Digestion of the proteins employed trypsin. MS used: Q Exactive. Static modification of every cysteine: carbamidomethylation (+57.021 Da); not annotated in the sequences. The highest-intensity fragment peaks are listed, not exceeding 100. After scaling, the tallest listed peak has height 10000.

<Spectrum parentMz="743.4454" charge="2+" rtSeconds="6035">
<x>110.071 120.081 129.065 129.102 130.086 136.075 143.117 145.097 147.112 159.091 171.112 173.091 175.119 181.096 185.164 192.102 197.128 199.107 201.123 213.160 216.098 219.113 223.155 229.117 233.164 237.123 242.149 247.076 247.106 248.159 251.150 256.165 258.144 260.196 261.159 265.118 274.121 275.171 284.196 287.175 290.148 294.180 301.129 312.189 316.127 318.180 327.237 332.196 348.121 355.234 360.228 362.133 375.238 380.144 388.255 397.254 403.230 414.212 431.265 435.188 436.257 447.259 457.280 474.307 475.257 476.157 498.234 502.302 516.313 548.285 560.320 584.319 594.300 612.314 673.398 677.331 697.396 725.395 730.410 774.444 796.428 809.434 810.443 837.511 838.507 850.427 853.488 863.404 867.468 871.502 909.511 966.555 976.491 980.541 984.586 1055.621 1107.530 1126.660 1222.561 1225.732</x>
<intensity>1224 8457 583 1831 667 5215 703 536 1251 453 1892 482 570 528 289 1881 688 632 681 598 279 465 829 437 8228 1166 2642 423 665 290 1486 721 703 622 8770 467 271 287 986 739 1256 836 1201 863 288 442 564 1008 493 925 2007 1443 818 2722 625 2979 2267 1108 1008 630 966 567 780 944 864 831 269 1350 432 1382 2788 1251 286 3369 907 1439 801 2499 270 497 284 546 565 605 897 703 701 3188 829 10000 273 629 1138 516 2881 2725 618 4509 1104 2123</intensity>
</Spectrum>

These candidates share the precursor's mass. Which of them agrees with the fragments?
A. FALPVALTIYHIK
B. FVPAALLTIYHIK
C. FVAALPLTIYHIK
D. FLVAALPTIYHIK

FLVAALPTIYHIK, option D.

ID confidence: confident
Peak labels: [(871.502, "y7"), (261.159, "b2"), (120.081, "imm(F)"), (233.164, "a2"), (136.075, "imm(Y)"), (1126.660, "y10"), (612.314, "int PTIYH"), (397.254, "y3"), (984.586, "y8"), (560.320, "y4"), (1055.621, "y9"), (242.149, "int VAA"), (725.395, "int PTIYHI"), (1225.732, "y11"), (360.228, "b3"), (171.112, "int VA"), (129.102, "y1-H2O"), (251.150, "int HI"), (502.302, "b5"), (147.112, "y1"), (110.071, "imm(H)"), (301.129, "int YH"), (414.212, "int IYH"), (431.265, "b4"), (284.196, "int LVA"), (436.257, "y7++"), (474.307, "a5"), (355.234, "int LVAA"), (673.398, "y5"), (475.257, "int PTIY"), (312.189, "int LPT"), (294.180, "int LPT-H2O"), (223.155, "int HI-CO"), (256.165, "int AAL"), (143.117, "int VA-CO"), (853.488, "y7-H2O"), (130.086, "y1-NH3"), (199.107, "int PT"), (260.196, "y2"), (213.160, "int LV"), (181.096, "int PT-H2O"), (774.444, "y6"), (185.164, "int LV-CO")]